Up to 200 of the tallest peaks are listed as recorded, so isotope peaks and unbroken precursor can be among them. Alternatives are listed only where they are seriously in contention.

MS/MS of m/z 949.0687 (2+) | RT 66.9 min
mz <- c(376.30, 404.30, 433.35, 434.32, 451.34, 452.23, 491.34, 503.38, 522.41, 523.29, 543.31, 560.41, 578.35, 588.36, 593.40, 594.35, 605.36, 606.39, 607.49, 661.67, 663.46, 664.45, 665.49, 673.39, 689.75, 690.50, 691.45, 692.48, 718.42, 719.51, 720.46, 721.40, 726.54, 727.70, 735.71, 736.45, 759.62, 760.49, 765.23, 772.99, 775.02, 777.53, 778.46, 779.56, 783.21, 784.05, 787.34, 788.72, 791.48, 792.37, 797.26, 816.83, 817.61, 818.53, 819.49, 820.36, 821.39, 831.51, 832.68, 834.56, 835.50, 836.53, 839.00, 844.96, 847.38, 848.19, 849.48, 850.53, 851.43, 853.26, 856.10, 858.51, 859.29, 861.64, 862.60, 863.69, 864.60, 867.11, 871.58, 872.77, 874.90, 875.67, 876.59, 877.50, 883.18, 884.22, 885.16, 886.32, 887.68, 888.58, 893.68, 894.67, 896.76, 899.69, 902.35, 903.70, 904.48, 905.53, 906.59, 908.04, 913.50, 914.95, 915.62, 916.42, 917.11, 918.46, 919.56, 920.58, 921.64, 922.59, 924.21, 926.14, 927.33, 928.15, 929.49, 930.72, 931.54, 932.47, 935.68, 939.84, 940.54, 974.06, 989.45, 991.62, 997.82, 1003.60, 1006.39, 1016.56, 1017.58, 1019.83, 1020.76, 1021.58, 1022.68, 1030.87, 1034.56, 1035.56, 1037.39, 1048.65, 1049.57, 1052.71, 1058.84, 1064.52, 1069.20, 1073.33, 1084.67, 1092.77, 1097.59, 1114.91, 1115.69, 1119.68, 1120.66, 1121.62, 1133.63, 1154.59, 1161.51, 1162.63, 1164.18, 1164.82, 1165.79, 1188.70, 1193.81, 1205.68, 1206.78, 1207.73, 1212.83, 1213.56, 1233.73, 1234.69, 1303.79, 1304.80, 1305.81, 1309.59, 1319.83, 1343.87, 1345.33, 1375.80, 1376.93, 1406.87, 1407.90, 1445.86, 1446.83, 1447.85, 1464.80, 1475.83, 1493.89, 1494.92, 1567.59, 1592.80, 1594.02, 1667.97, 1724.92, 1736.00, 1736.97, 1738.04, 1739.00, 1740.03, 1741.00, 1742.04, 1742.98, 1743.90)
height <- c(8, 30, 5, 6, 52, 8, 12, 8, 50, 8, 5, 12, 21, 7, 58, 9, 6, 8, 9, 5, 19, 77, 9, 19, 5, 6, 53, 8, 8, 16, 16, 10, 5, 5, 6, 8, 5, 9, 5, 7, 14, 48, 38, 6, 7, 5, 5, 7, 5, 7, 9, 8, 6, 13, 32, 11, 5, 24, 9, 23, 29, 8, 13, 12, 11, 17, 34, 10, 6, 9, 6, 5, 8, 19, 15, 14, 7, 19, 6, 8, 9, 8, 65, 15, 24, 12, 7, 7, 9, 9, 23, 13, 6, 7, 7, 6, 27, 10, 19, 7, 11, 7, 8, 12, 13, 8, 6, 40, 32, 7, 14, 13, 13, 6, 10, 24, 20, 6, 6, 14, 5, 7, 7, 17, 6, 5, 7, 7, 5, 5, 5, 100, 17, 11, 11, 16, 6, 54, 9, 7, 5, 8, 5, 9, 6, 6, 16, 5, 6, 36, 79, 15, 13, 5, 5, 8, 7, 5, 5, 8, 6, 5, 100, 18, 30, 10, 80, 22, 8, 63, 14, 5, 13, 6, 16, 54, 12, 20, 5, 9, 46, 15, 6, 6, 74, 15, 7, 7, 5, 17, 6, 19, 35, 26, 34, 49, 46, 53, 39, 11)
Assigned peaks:
| m/z | ion |
|---|---|
| 451.34 | y1+ +K[TMTpro] |
| 522.41 | y2+ +A |
| 593.40 | y3+ +A |
| 664.45 | y4+ +A |
| 777.53 | y5+ +I |
| 876.59 | y6+ +V |
| 991.62 | y7+ +D |
| 1048.65 | y8+ +G |
| 1119.68 | y9+ +A |
| 1206.78 | y10+ +S |
| 1319.83 | y11+ +I |
| 1406.87 | y12+ +S |
| 1493.89 | y13+ +S |
| 404.30 | b1+ +[TMTpro]-V |
| 491.34 | b2+ +S |
| 578.35 | b3+ +S |
| 691.45 | b4+ +I |
| 849.48 | b6+ +SA |
| 906.59 | b7+ +G |
| 1021.58 | b8+ +D |
| 1120.66 | b9+ +V |
| 1233.73 | b10+ +I |
| 1304.80 | b11+ +A |
| 1375.80 | b12+ +A |
| 1446.83 | b13+ +A |
| 433.35 | y1-H2O+ |
| 434.32 | y1-NH3+ |
| 759.62 | y5-H2O+ |
| 1188.70 | y10-H2O+ |
| 1475.83 | y13-H2O+ |
| 673.39 | b4-H2O+ |
| 831.51 | b6-H2O+ |
| 1003.60 | b8-H2O+ |
| 376.30 | a1+ |
| 663.46 | a4+ |
| 1205.68 | a10+ |
| 560.41 | b3-H2O+ or y9++ |
| 760.49 | b5-H2O+ or y5-NH3+ |
| 452.23 | y1+ isotope |
| 523.29 | y2+ isotope |
| 594.35 | y3+ isotope |
| 665.49 | y4+ isotope |
| 692.48 | b4+ isotope |
| 832.68 | b6-H2O+ isotope |
| 850.53 | b6+ isotope |
| 877.50 | y6+ isotope |
| 1022.68 | b8+ isotope |
| 1049.57 | y8+ isotope |
| 1121.62 | b9+ isotope |
| 1207.73 | y10+ isotope |
| 1234.69 | b10+ isotope |
| 1305.81 | b11+ isotope |
| 1376.93 | b12+ isotope |
| 1407.90 | y12+ isotope |
| 1447.85 | b13+ isotope |
| 1494.92 | y13+ isotope |
Proposed peptides:
  [TMTpro]-VSSISAGDVIAAAK[TMTpro]: confident, 99%
Molecular formula: C71[13C]14H147N17[15N]4O26; Calculated mass: 1896.1177 Da; Precursor mass error: +2.7 ppm; Intensity explained: 49%; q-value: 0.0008; Source protein: Dihydropyrimidinase-related protein 5 (DPYSL5, Q9BPU6); Organism: Homo sapiens

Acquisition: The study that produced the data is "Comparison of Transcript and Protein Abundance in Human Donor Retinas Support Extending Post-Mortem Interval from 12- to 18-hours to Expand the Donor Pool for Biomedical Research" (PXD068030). The analysed material came from Homo sapiens. The sample: material: retina (macular punch inferior to fovea); mixed in multiplex: post-mortem interval 12 h and 18 h, 7 donors; fraction: high pH fraction 30% acetonitrile. The digesting enzyme was trypsin. The mass spectrometer used was Orbitrap Eclipse, with CID as the fragmentation method. Fragments were measured at unit resolution, so match them within 0.5 m/z.